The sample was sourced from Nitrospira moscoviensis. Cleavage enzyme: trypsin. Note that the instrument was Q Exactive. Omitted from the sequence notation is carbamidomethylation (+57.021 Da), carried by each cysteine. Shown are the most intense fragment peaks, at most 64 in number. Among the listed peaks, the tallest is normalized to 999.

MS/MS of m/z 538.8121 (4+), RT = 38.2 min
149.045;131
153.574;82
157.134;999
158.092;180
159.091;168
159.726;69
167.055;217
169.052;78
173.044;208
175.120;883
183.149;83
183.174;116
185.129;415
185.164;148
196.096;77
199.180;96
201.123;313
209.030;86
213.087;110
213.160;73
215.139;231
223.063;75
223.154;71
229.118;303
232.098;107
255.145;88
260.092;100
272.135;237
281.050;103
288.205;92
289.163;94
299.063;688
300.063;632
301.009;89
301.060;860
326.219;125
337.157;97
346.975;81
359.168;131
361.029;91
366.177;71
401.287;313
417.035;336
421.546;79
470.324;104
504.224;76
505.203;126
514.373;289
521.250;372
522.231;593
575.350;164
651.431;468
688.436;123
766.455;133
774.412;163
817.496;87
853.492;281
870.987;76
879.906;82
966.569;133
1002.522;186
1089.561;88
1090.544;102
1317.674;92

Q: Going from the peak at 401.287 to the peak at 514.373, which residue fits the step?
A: That is a gap of 113.086, so it matches leucine or isoleucine (L/I) (residue mass 113.084).

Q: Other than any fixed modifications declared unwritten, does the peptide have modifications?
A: None.

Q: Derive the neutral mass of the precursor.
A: Taking the proton mass 1.00728 off the m/z and then multiplying by 4 gives 2151.219 Da.

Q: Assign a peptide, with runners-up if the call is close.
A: ALVEIFRDLEISDHLILR (firm)

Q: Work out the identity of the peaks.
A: 157.134 is a(2) | 175.120 is y(1) | 651.431 is y(5) | 185.129 is b(2) | 401.287 is y(3) | 514.373 is y(4) | 853.492 is y(7) | 158.092 is y(1)-NH3 | 766.455 is y(6) | 966.569 is y(8) | 326.219 is y(5)++ | 288.205 is y(2) | 366.177 is int. DHL

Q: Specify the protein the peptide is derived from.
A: Nucleotidyl transferase AbiEii/AbiGii toxin family protein (NITMOv2_3122, A0A0K2GEZ1), residues 31 to 48.